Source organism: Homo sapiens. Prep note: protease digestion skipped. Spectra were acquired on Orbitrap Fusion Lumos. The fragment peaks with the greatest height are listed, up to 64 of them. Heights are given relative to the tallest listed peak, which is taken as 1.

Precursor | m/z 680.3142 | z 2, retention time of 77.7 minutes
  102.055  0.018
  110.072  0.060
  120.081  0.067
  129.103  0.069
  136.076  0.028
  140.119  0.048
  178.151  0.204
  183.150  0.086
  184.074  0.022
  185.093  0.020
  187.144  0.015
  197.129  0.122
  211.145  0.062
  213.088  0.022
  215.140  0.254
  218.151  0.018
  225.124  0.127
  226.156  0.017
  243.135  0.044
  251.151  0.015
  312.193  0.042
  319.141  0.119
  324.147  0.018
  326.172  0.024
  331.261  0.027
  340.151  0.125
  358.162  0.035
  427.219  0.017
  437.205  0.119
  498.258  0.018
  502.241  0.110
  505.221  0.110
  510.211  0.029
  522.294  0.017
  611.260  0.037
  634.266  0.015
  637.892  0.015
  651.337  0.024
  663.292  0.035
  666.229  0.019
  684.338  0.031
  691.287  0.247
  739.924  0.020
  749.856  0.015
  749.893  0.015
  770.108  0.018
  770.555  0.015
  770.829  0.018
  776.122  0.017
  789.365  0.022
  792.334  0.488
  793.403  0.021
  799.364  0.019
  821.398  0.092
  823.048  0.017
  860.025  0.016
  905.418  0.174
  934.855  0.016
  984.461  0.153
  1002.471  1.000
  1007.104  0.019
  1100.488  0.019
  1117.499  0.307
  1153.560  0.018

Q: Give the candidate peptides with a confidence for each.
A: ELDPLTGEWHY
Estimated probability: 99%

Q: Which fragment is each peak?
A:
- a1, 102.055
- immonium H, 110.072
- immonium Y, 136.076
- internal PL-CO, 183.150
- internal DP-CO, 185.093
- internal PL, 211.145
- internal DP, 213.088
- a2, 215.140
- b2-H2O, 225.124
- b2, 243.135
- internal PLT, 312.193
- y2, 319.141
- internal WH, 324.147
- internal LDP, 326.172
- b3-H2O, 340.151
- b3, 358.162
- internal DPLT, 427.219
- b4-H2O, 437.205
- internal PLTGE, 498.258
- y3, 505.221
- internal GEWH, 510.211
- y4, 634.266
- b6-H2O, 651.337
- internal PLTGEW, 684.338
- y5, 691.287
- y6, 792.334
- y7, 905.418
- y8-H2O, 984.461
- y8, 1002.471
- y9, 1117.499

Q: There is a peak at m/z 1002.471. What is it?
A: m/z 1002.471 corresponds to y8, i.e. the last 8 residues (PLTGEWHY), charge 1+.

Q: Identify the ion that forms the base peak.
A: For m/z 1002.471, the assignment is y8: the last 8 residues (PLTGEWHY), charge 1+.

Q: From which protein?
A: Oxysterol-binding protein-related protein 8 (OSBPL8, Q9BZF1), residues 733 to 743.